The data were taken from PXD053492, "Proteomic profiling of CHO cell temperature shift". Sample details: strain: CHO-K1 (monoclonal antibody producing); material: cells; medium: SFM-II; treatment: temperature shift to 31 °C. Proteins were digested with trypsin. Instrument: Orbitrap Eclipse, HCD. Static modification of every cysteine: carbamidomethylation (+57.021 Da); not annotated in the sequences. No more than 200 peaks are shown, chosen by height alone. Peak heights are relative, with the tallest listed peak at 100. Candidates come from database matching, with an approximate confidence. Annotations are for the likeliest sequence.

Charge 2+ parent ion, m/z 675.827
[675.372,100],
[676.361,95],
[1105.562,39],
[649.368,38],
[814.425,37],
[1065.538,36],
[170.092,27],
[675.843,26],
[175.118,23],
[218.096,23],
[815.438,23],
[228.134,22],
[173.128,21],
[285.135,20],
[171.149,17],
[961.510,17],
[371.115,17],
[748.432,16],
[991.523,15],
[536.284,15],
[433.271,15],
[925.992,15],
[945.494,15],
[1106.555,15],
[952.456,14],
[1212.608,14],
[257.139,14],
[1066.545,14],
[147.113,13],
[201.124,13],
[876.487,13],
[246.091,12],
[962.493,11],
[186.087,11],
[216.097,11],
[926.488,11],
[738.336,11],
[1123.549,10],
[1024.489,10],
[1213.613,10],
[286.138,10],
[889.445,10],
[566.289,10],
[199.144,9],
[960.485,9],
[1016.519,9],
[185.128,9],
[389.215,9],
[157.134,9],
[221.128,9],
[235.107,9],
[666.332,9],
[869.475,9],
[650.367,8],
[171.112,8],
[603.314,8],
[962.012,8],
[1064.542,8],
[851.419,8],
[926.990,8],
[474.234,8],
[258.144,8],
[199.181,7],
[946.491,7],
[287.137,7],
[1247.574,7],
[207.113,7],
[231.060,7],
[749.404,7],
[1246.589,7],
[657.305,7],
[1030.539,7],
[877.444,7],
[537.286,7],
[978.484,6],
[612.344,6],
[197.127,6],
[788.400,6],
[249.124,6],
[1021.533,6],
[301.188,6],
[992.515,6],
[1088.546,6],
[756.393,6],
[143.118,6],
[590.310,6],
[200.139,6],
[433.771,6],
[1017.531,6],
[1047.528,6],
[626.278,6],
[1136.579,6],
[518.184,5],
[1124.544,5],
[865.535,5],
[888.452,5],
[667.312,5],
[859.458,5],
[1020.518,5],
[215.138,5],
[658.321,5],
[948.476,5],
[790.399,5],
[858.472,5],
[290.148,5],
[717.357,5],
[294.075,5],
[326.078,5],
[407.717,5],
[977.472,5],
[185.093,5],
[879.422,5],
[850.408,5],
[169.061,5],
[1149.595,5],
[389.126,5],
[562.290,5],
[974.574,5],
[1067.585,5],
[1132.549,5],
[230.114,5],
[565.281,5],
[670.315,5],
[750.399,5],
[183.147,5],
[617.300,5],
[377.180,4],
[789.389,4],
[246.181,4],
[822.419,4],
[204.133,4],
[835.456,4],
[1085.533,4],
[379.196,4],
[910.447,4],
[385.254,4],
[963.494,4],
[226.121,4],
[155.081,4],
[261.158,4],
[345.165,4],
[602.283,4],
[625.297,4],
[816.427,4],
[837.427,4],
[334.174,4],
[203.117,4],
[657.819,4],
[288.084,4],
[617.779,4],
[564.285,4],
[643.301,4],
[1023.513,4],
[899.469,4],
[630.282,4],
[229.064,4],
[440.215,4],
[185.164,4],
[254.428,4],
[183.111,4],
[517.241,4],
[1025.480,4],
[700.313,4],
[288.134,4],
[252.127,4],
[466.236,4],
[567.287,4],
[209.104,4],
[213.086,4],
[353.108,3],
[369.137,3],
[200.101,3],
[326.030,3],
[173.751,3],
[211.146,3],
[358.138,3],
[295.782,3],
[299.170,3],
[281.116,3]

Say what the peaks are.
y1+ +R 175.118, y2+ +D 290.148, y3+ +V 389.215, y4+ +F 536.284, y5+ +L 649.368, y6+ +V 748.432, y7+ +Q 876.487, y8+ +D 991.523, y9+ +N 1105.562, b2+ +NM 246.091, y7-H2O+ 858.472, y7-NH3+ 859.458, y9-NH3+ 1088.546, b2-NH3+ 229.064, a2+ 218.096, p-NH3++ 667.312, internal NDQ 358.138, y4+ isotope 537.286, y5+ isotope 650.367

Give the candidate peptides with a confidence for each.
NMNDQVLFVDR
Match probability: 99%

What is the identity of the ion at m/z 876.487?
Identity of m/z 876.487: y7+ - the last 7 residues (QVLFVDR), charge 1+.

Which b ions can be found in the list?
b2.

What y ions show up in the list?
y1, y2, y3, y4, y5, y6, y7, y8 and y9.

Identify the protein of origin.
Interleukin-18 (Il18, G3H2H9), residues 52 to 62.